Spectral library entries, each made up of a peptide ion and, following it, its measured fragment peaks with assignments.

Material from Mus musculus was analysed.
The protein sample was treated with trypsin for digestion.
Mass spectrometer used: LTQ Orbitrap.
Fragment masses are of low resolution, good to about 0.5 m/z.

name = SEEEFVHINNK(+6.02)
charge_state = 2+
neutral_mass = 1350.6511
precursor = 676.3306
Peak m/z,Abundance,ion
217.1,3,b2
226.1,3,
259.2,3,
279.2,6,
328.3,3,b3-H2O
346.4,3,
363.3,4,y3-H2O
380.4,4,
381.4,7,y3
402.4,3,
457.4,3,
466.9,3,
474.9,5,
493.6,4,
494.6,15,y4
509.8,4,
510.5,3,
517.7,8,
529.7,2,
534.8,3,
543.3,2,
546.4,2,
556.3,3,
558.9,5,
559.5,12,y9-H2O^2+
568.1,19,
568.9,3,
576.6,4,
600.5,5,
602.9,8,
604.2,85,b5-H2O
605.3,5,b5-H2O M+1
611.4,4,
612.0,14,
613.6,5,
614.5,3,
621.9,3,
626.9,5,
630.4,14,
631.4,22,y5
632.5,15,
638.0,3,
639.3,8,
640.2,6,
642.9,10,
649.4,12,
650.3,2,
652.9,3,
653.9,9,
654.6,4,
657.3,7,
658.2,19,
659.1,11,
660.3,12,
661.6,4,
666.9,100,precursor-H2O^2+
667.7,37,
694.3,3,
703.2,3,
712.5,4,
721.3,3,b6
729.4,4,
730.6,6,y6
752.6,4,
775.5,3,
776.3,4,
789.9,3,
798.3,3,
824.5,3,
858.3,10,b7
858.9,3,
860.4,3,
876.7,5,
877.6,8,y7
889.2,3,
905.5,12,
906.3,13,
907.5,9,
929.4,3,
948.3,5,
953.6,3,b8-H2O
956.5,5,
971.6,18,b8
976.6,3,
1005.8,3,
1006.8,4,
1053.5,10,
1054.5,11,
1085.5,7,b9
1124.4,10,
1125.6,11,
1135.7,4,y9
1169.6,3,
1198.8,9,
1199.5,6,
1200.4,2,
1215.9,3,
1217.5,4,
1221.5,6,
1222.5,3,
Posterior probability: 0.99

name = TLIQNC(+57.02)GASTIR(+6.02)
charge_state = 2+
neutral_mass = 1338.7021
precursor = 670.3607
Peak m/z,Abundance,ion
215.2,2,
242.2,1,
293.3,1,
318.2,2,
395.4,3,
453.4,2,
456.4,2,
464.5,1,
481.1,1,
482.2,12,y4
489.2,2,
496.8,2,
497.6,4,
507.0,4,
524.3,4,
525.3,22,
526.3,4,
542.1,3,
544.8,1,
545.6,1,
552.6,3,
553.4,3,
554.2,2,
554.8,2,
555.9,1,
561.4,4,
563.1,26,y10^2+
569.3,4,
570.4,5,b5
572.2,2,
579.2,5,
580.4,2,
588.9,2,
596.5,18,
597.3,100,
598.3,20,
607.4,3,
609.2,3,
610.3,7,y6
611.1,1,
615.0,3,
616.3,4,
620.0,2,
621.3,2,
622.2,3,
624.1,3,
625.1,7,
626.2,2,
627.2,2,
628.1,1,
632.7,1,
633.5,19,
634.4,10,
635.6,3,
638.7,5,
639.7,7,
640.4,4,
641.6,3,
642.7,2,
643.5,2,
645.4,8,
646.3,10,
647.6,12,
648.5,5,
649.6,2,
651.3,36,
652.3,25,
653.2,5,
654.9,7,
656.1,10,
657.4,7,
658.6,3,
659.6,4,
660.6,19,
661.3,8,precursor-H2O^2+
687.7,1,
695.3,2,
713.3,1,
730.2,1,
734.2,1,
751.9,1,
769.3,3,b7-H2O
770.3,8,y7
803.1,1,
808.3,2,
840.3,2,b8-H2O
841.2,2,
847.9,1,
858.5,3,b8
866.5,1,
881.5,2,
883.6,5,
884.4,18,y8
945.5,2,
994.7,1,
995.5,1,
1011.3,3,
1012.4,15,y9
1125.4,6,
1159.6,3,b11
Posterior probability: 0.99

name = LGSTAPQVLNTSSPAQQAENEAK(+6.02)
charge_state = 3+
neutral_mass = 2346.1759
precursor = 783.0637
Peak m/z,Abundance,ion
351.2,39,
405.2,4,
412.3,10,b5-H2O
422.4,4,
430.2,12,b5
433.3,12,
466.6,5,
468.4,4,
473.2,6,
479.4,5,
485.4,4,
503.2,6,
504.1,4,
521.3,16,
538.3,7,
545.7,6,
546.3,29,y10^2+
552.6,4,
576.4,5,
589.9,10,y11^2+
593.4,9,
594.7,4,
600.6,6,
609.1,4,
611.1,5,
633.5,7,y12^2+
634.2,6,
647.1,5,
652.9,5,
667.1,5,
667.8,5,
668.6,5,
669.5,4,
674.8,5,
683.1,12,
684.0,18,y13^2+
696.9,4,
702.8,4,
708.1,5,
712.5,6,
719.0,7,
723.0,5,
731.8,4,
732.7,8,
736.4,9,b8-H2O
738.9,9,
739.7,59,
740.6,100,y14^2+
741.5,12,
747.8,5,
750.3,6,
751.3,9,
752.1,4,
754.5,18,b8
755.8,4,
757.6,5,
759.3,10,
761.3,16,
761.9,8,
764.4,12,
765.4,62,
766.4,40,
768.3,4,
771.3,78,
773.6,13,
774.6,25,
789.5,5,
795.3,7,y7
797.6,30,y15^2+
831.4,5,
867.4,10,b9 or b18-H2O^2+
874.1,4,
877.0,9,
923.2,5,
925.0,5,
939.9,4,
941.0,4,
950.6,11,y18-H2O^2+
957.6,4,
958.6,6,
959.4,44,y18^2+
960.2,40,
964.3,4,
981.3,5,
995.5,6,
998.2,5,
1054.2,8,
1062.5,6,
1063.1,8,
1080.3,4,
1081.9,5,
1083.6,4,
1088.9,6,
1091.6,18,y10
1092.7,7,y10 M+1
1098.1,9,b22^2+
1178.6,4,y11
1256.4,6,
1257.6,4,
1414.7,5,
Posterior probability: 0.98